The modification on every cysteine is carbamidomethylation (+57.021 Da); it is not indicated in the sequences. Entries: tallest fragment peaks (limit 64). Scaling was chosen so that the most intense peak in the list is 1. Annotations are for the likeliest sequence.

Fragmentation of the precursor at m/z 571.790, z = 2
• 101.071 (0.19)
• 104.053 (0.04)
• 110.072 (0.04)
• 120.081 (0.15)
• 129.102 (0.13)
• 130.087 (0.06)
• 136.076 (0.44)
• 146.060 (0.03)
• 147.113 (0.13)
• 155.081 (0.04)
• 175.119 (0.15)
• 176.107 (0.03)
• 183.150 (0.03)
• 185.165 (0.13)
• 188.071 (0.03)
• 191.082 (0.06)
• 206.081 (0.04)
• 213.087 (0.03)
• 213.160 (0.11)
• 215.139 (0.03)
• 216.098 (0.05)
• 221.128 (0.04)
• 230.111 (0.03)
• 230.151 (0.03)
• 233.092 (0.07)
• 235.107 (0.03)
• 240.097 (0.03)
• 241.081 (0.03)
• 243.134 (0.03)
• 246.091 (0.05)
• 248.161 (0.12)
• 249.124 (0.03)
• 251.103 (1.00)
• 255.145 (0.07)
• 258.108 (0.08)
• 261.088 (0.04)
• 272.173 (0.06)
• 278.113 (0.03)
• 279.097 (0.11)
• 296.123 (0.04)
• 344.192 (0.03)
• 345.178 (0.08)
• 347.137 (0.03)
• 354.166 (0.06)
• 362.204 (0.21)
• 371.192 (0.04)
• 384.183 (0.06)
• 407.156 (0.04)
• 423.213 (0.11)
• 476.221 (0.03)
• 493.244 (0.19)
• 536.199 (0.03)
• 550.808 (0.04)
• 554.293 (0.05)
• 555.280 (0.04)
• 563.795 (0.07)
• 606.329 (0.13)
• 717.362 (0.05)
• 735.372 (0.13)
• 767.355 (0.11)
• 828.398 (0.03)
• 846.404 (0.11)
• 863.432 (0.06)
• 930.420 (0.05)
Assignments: imm F = 120.081 | y1-H2O = 129.102 | y1-NH3 = 130.087 | imm Y = 136.076 | y1 = 147.113 | a2 = 185.165 | b2 = 213.160 | y7 2+ = 384.183 | y5 = 555.280 | y7 = 767.355 | y8 = 930.420
Likeliest peptide: VLYPDSSSFK (leaning)

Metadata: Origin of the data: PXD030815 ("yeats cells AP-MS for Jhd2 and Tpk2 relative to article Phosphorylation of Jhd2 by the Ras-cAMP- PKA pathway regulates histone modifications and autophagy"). Organism: Saccharomyces cerevisiae. Recorded for this sample: material: affinity-purified protein complexes from cell lysate; medium: YPD rich medium; time: grown to OD600 1.0; extract: anti-FLAG or IgG bead affinity purification, on-bead trypsin digest. Proteolysis was carried out with trypsin. Spectra were acquired by HCD fragmentation; the instrument was Q Exactive HF.